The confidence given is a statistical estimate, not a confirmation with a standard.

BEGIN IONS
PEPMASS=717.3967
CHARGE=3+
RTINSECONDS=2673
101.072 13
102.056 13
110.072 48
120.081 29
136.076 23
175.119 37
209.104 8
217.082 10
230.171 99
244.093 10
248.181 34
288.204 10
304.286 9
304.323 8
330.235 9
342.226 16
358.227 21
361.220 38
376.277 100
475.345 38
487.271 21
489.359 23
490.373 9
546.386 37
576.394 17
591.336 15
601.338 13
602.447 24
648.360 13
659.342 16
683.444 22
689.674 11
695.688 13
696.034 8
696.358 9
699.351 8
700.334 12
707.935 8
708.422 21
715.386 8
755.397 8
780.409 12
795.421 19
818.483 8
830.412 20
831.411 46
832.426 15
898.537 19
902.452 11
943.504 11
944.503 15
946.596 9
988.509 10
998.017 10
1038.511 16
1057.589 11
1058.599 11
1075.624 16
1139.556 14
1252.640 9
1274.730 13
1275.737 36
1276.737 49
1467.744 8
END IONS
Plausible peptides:
#1 (+229.16)-VFDGFQDTISQHAVK(+229.16) [99%]
Precursor error: +5.1 ppm | Matched intensity: 42% | Bonds covered: 10 of 14 | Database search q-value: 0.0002 | Precursor neutral mass: 2149.168 Da | Residues whose order the peaks leave open: V1-D3, Q6-D7, S10-Q11
What each peak is:
| m/z | ion |
|---|---|
| 101.072 | immonium Q |
| 110.072 | immonium H |
| 120.081 | immonium F |
| 230.171 | cleaved tag |
| 342.226 | y4 2+ |
| 376.277 | y1 |
| 475.345 | y2 |
| 546.386 | y3 |
| 591.336 | b3 |
| 648.360 | b4 |
| 683.444 | y4 |
| 780.409 | y12 2+ |
| 795.421 | b5 |
| 898.537 | y6 |
| 902.452 | y14-H2O 2+ |
| 1038.511 | b7 |
| 1139.556 | b8 |
| 1252.640 | b9 |
| 1467.744 | b11 |

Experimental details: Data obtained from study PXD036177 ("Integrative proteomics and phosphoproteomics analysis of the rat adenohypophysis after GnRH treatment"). The material is from Rattus norvegicus. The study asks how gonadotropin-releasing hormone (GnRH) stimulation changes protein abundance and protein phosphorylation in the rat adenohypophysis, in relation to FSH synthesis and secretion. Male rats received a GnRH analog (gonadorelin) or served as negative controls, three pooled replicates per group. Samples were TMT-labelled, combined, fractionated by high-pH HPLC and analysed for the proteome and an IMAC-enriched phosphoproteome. Conditions of this sample: material: adenohypophysis; multiplexed conditions: negative control and GnRH (gonadorelin) treated. Digestion enzyme: trypsin. Measured on Q Exactive HF (HCD).